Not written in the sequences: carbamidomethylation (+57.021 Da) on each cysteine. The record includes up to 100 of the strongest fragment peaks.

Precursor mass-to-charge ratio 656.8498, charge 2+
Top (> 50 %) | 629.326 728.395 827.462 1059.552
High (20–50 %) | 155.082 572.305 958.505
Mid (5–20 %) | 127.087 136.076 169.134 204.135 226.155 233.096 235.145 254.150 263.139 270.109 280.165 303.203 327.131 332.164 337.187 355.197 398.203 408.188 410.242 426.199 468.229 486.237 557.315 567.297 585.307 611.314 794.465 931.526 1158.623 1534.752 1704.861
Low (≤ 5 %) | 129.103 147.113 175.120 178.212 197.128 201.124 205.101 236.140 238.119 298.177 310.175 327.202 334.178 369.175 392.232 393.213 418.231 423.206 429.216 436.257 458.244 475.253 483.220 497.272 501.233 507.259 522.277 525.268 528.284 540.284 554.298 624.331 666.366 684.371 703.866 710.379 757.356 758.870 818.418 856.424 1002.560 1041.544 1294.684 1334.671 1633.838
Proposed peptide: GPVTMVVGPGDVGK (confidence 99%)
Chemical formula: C57H97N15O18S | Calculated monoisotopic mass: 1311.6857 Da | Precursor error: -0.5 ppm | Intensity explained: 83% | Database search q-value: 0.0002 | Observed mass: 1311.685 Da | Residues the ladder does not order: G1-P2
Fragment annotation: a2 = 127.087, y1-H2O = 129.103, y1 = 147.113, b2 = 155.082, PV-CO internal = 169.134, PV internal = 197.128, VT internal = 201.124, y2 = 204.135, TM-CO internal = 205.101, a3 = 226.155, TM internal = 233.096, b3-H2O = 236.140, b3 = 254.150, PGD internal = 270.109, PVT-H2O internal = 280.165, PVT internal = 298.177, y3 = 303.203, GPGD internal = 327.131, a4 = 327.202, VTM internal = 332.164, b4-H2O = 337.187, b4 = 355.197, PGDV internal = 369.175, y4 = 418.231, PGDVG internal = 426.199, PVTM internal = 429.216, a5 = 458.244, b5-H2O = 468.229, y5 = 475.253, b5 = 486.237, PVTMV internal = 528.284, y6-H2O = 554.298, a6 = 557.315, b6-H2O = 567.297, y6 = 572.305, b6 = 585.307, y7-H2O = 611.314, y7 = 629.326, b7-H2O = 666.366, b7 = 684.371, y8-H2O = 710.379, y8 = 728.395, y9 = 827.462, y10 = 958.505, y11-H2O = 1041.544, y11 = 1059.552, y12 = 1158.623

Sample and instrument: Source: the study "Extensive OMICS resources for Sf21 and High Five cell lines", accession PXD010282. The study covers Spodoptera frugiperda and Trichoplusia ni. Sample conditions: strain: High Five; material: cells; extract: tryptic peptides, high pH reversed-phase prefractionated; method: MaxQuant Andromeda peak list, HCD FTMS. The protease used was trypsin. Processing: isotope clusters collapsed and converted to charge 1; other peaks left as measured.